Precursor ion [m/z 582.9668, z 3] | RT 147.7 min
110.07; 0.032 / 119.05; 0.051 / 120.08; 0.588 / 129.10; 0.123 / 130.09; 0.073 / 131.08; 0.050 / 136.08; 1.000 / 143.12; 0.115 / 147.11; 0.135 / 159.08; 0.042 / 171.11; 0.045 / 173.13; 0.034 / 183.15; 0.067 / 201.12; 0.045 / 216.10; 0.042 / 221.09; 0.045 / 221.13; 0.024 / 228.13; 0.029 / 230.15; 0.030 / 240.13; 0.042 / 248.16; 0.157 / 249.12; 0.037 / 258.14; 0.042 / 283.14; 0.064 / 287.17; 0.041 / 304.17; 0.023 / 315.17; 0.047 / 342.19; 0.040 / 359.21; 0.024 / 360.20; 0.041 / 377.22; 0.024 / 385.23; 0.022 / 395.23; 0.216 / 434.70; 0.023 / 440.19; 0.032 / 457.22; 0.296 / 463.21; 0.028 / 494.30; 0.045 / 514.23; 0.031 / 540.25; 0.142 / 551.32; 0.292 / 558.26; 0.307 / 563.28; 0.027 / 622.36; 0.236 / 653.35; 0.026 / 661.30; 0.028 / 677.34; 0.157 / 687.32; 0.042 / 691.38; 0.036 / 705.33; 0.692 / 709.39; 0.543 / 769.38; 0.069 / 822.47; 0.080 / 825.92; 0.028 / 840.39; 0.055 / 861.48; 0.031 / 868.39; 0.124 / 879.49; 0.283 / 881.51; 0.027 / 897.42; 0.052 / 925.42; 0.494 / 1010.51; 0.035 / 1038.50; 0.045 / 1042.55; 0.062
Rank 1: RANN[+0.9840]TFYGLSAGVFTK (confidence 90%); alternatively RAN[+0.9840]NTFYGLSAGVFTK (confidence 5%)
Formula: C79H119N21O24 | Monoisotopic mass: 1745.8737 Da | Bond coverage: 13 of 15 | From protein: Aldehyde dehydrogenase 1A1 (ALDH1A1, P00352) | Species: Homo sapiens | Order not fixed by the main ion series: R1-N3
What each peak is (first sequence):
110.07; 0.032 <n/a> / 119.05; 0.051 <n/a> / 120.08; 0.588 <imm. F> / 129.10; 0.123 <y1-H2O> / 130.09; 0.073 <y1-NH3> / 131.08; 0.050 <internal SA-CO> / 136.08; 1.000 <imm. Y> / 143.12; 0.115 <internal GL-CO> / 147.11; 0.135 <y1> / 159.08; 0.042 <internal SA> / 171.11; 0.045 <internal GL> / 173.13; 0.034 <internal LS-CO> / 183.15; 0.067 <n/a> / 201.12; 0.045 <internal LS> / 216.10; 0.042 <internal SAG> / 221.09; 0.045 <internal YG> / 221.13; 0.024 <internal TF-CO> / 228.13; 0.029 <internal AGV> / 230.15; 0.030 <y2-H2O> / 240.13; 0.042 <internal GLS-H2O> / 248.16; 0.157 <y2> / 249.12; 0.037 <internal TF> / 258.14; 0.042 <internal GLS> / 283.14; 0.064 <n/a> / 287.17; 0.041 <n/a> / 304.17; 0.023 <internal GVF> / 315.17; 0.047 <internal SAGV> / 342.19; 0.040 <b3> / 359.21; 0.024 <n/a> / 360.20; 0.041 <n/a> / 377.22; 0.024 <y3-H2O> / 385.23; 0.022 <n/a> / 395.23; 0.216 <y3> / 434.70; 0.023 <b7++> / 440.19; 0.032 <b4-NH3> / 457.22; 0.296 <b4> / 463.21; 0.028 <b8++> / 494.30; 0.045 <y4> / 514.23; 0.031 <n/a> / 540.25; 0.142 <b5-H2O> / 551.32; 0.292 <y5> / 558.26; 0.307 <b5> / 563.28; 0.027 <b10++> / 622.36; 0.236 <y6> / 653.35; 0.026 <n/a> / 661.30; 0.028 <n/a> / 677.34; 0.157 <a6> / 687.32; 0.042 <b6-H2O> / 691.38; 0.036 <y7-H2O> / 705.33; 0.692 <b6> / 709.39; 0.543 <y7> / 769.38; 0.069 <n/a> / 822.47; 0.080 <y8> / 825.92; 0.028 <n/a> / 840.39; 0.055 <n/a> / 861.48; 0.031 <y9-H2O> / 868.39; 0.124 <b7> / 879.49; 0.283 <y9> / 881.51; 0.027 <n/a> / 897.42; 0.052 <a8> / 925.42; 0.494 <b8> / 1010.51; 0.035 <a9> / 1038.50; 0.045 <b9> / 1042.55; 0.062 <y10>

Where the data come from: The material is from Homo sapiens. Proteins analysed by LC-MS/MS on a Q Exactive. The sample: method: Q Exactive, LC-MS/MS. Protease used: trypsin. How were the ions fragmented? By HCD.